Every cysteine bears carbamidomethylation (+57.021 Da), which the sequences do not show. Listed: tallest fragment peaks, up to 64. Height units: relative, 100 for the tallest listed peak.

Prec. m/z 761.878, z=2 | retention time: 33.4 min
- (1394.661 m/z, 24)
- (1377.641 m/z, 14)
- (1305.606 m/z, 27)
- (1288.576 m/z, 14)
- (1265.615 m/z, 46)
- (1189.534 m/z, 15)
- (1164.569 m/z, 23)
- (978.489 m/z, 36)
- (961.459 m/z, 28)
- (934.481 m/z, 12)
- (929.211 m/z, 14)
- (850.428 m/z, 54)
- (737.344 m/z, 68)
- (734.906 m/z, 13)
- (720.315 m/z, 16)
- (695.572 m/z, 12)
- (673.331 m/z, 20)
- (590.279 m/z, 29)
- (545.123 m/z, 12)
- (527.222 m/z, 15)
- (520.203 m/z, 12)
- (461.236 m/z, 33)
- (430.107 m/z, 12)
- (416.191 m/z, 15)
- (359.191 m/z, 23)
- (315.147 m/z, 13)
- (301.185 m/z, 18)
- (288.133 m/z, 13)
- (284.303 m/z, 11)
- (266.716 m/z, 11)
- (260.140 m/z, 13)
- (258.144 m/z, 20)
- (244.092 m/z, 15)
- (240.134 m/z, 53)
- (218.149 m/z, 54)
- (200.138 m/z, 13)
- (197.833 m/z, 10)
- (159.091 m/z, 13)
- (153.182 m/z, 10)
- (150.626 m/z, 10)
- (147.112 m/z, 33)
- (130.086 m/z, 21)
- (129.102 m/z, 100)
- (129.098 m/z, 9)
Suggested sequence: KETWQIFENEAK
Match confidence: 0.99
Other candidates: nothing close
Mods: none | Elemental formula: C69H103N17O22 | Calculated mass: 1521.7464 Da | Share of listed intensity explained: 82% | Neutral mass: 1521.741 Da | Residues the ladder does not order: N9-E10
Ion assignments: 147.112: y1, 218.149: y2, 461.236: y4, 590.279: y5, 737.344: y6, 850.428: y7, 978.489: y8, 1164.569: y9, 1265.615: y10, 1394.661: y11, 258.144: b2, 359.191: b3, 673.331: b5, 1305.606: b10, 129.102: y1-H2O, 130.086: y1-NH3, 200.138: y2-H2O, 720.315: y6-NH3, 961.459: y8-NH3, 1377.641: y11-NH3, 240.134: b2-H2O, 1288.576: b10-NH3, 244.092: internal-EN, 260.140: internal-TW-CO, 288.133: internal-TW, 315.147: internal-WQ, 416.191: internal-TWQ, 520.203: internal-FENE, 159.091: W immonium

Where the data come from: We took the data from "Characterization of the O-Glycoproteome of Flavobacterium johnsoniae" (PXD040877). Species: Flavobacterium johnsoniae UW101. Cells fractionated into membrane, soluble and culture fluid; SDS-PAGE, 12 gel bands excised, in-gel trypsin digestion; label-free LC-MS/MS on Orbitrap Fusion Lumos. Sample details: strain: UW101; extract: SDS-PAGE gel bands, trypsin digest. The peptides come from proteins digested with trypsin. Acquisition instrument: Orbitrap Fusion Lumos.